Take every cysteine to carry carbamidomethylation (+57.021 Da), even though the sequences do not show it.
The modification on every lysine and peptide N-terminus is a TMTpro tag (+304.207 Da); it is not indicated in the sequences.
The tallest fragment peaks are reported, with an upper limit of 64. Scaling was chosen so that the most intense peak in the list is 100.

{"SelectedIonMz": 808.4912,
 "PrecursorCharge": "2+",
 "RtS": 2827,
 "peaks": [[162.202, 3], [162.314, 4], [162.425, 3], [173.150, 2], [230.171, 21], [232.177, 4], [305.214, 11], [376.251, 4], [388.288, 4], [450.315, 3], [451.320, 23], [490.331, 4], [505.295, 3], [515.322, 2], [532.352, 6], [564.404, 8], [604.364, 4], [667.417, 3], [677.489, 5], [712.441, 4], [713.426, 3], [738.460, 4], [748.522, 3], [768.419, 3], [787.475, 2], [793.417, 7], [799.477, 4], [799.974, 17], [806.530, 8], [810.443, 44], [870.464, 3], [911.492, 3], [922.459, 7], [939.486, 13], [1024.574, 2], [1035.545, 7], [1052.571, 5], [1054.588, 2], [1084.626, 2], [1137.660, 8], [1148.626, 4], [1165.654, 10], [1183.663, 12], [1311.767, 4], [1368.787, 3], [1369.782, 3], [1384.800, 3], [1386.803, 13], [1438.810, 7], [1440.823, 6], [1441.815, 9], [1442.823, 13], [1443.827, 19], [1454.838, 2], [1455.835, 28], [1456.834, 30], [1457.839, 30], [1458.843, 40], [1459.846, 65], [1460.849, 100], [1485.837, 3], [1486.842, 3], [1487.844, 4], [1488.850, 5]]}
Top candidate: ARYDEIIK
Estimated probability: 99%
Mods: only the fixed ones
Molecular formula: C61[13C]14H124N14[15N]4O20
Mass error: +5.4 ppm
Cleavages seen: 6 of 7
Peak identities: y1 = 451.32; y2 = 564.40; y3 = 677.49; y4 = 806.53; y6 = 1084.63; b1 = 376.25; b2 = 532.35; b4 = 810.44; b5 = 939.49; b6 = 1052.57; b7 = 1165.65; b2-NH3 = 515.32; b4-NH3 = 793.42; b5-NH3 = 922.46; b6-NH3 = 1035.55; b7-NH3 = 1148.63; a3 = 667.42; a5 = 911.49; a6 = 1024.57; a7 = 1137.66; parent-H2O(2+) = 799.48; parent-NH3(2+) = 799.97; whole tag = 305.21

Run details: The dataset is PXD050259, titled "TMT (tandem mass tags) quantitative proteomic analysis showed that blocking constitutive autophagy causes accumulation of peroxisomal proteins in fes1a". The sample was sourced from Arabidopsis thaliana. Sample details: material: seedlings; medium: MS solid medium. The peptides result from digestion with trypsin. MS instrument: Q Exactive HF | fragmentation: HCD.